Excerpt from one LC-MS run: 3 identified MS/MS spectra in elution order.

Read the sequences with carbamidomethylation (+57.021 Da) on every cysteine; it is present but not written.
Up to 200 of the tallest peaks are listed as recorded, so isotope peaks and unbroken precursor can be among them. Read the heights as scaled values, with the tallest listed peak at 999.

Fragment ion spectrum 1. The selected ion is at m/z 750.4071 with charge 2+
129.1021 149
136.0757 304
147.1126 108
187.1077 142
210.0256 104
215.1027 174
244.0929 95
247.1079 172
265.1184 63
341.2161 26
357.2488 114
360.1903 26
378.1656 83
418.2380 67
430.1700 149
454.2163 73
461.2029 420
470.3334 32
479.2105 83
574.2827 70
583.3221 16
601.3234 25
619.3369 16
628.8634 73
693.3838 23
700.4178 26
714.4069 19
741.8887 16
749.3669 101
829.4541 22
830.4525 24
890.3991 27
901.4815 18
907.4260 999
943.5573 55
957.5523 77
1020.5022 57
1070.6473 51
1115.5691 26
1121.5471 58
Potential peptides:
#1 NEWIKETELPIK - almost certain, 99%
Calculated mass: 1498.8031 Da | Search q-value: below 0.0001 | Protein: Probable serine--tRNA ligase, cytoplasmic (sars-1, Q18678) | Order not shown by the fragments: T7-E8, P10-I11
Explained peaks: 129.1021: y1-H2O, 147.1126: y1, 244.0929: b2, 357.2488: y3, 430.1700: b3, 470.3334: y4, 628.8634: y10++, 693.3838: y11++, 700.4178: y6, 741.8887: prec-NH3++, 829.4541: y7, 830.4525: y7 isotope, 957.5523: y8, 1070.6473: y9

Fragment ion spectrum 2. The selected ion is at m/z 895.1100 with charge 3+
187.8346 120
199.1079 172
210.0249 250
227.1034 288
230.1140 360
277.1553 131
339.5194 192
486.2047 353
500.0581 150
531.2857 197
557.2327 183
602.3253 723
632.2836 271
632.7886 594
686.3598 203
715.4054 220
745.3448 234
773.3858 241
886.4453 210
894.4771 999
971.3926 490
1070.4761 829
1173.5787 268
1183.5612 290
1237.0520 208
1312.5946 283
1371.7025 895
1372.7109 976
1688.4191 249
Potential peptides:
#1 VGHSESSTDAVIEPTSEELLAEQVR - highly likely, 90%
Calculated mass: 2682.2984 Da | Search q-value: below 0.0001 | Protein: Putative esterase F42H10.6 (F42H10.6, P34419) | Order not shown by the fragments: V1-A10, P14-L19, E22-R25
Explained peaks: 199.1079: internal-PT, 227.1034: internal-EP, 486.2047: b10++, 531.2857: y4, 602.3253: y5, 686.3598: y12++, 715.4054: y6, 971.3926: b10, 1070.4761: b11, 1183.5612: b12, 1312.5946: b13, 1371.7025: y12, 1372.7109: y12 isotope

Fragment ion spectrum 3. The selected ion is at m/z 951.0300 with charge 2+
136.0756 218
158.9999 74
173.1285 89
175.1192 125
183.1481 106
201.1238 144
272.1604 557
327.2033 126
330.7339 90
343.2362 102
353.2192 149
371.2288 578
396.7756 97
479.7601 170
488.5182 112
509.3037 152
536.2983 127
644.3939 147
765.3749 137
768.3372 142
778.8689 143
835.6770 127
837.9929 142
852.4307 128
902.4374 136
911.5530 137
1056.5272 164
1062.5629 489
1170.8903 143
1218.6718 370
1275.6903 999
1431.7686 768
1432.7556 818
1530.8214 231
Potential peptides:
#1 TVAVVGVGGVGSVVAEMLTR - highly likely, 90%
Calculated mass: 1900.0452 Da | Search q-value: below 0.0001 | Protein: Ubiquitin-like modifier-activating enzyme 5 (uba-5, P91430) | Order not shown by the fragments: T1-V2, G6-V10, G11-T19
Explained peaks: 173.1285: a2, 175.1192: y1, 201.1238: b2, 272.1604: b3, 327.2033: internal-AVVG, 343.2362: a4, 353.2192: b4-H2O, 371.2288: b4, 509.3037: b6-H2O, 1062.5629: y10, 1431.7686: y15, 1530.8214: y16

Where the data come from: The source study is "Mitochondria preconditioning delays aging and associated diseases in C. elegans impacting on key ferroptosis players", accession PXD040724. Organism(s): Caenorhabditis elegans. The study asks whether mild iron depletion, through frataxin silencing or the iron chelator bipyridine, protects C. elegans against hypoxia-, age- and proteotoxicity-induced neuromuscular decline, possibly by counteracting ferroptosis. Proteomics of worm lysates was used to examine the mechanism. Recorded for this sample: material: whole worms; extract: tryptic digest of worm lysate. Peptides were produced with trypsin as the protease. Which instrument? Q Exactive.